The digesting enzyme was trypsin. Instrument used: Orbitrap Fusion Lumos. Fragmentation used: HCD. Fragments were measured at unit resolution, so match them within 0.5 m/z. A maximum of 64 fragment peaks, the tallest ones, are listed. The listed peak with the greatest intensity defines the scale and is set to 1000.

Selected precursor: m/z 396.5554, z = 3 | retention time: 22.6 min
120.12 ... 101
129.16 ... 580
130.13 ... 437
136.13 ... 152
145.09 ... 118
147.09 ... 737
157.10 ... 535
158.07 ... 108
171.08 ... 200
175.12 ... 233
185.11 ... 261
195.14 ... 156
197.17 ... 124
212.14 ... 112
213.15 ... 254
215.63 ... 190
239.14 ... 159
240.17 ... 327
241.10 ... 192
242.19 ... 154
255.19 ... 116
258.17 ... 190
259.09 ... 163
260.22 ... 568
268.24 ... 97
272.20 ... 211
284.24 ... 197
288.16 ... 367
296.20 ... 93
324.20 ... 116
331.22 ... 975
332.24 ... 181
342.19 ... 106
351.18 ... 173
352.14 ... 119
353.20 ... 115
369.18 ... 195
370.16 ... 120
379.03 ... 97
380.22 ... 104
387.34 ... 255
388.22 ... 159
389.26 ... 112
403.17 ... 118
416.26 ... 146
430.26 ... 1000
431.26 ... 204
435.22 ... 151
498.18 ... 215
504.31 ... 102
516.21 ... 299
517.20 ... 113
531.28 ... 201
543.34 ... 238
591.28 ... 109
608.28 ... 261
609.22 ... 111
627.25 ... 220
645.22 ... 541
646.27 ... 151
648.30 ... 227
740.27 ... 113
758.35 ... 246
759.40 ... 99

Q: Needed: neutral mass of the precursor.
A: 1186.644 Da [(m/z − 1.00728) × 3].

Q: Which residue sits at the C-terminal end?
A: Lysine, i.e. K.

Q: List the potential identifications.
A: KEEEELVALK
Probability correct: 0.99

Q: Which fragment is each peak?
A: y1-H2O+ (129.16), y1+ (147.09), b2-H2O+ (240.17), b2+ (258.17), y2+ (260.22), y5++ (272.20), y3+ (331.22), b3-H2O+ (369.18), y4+ (430.26), y4+ M+1 (431.26), b4-H2O+ (498.18), b4+ (516.21), b4+ M+1 (517.20), y5+ (543.34), b5-H2O+ (627.25), b5+ (645.22), b5+ M+1 (646.27), b6+ (758.35), b6+ M+1 (759.40)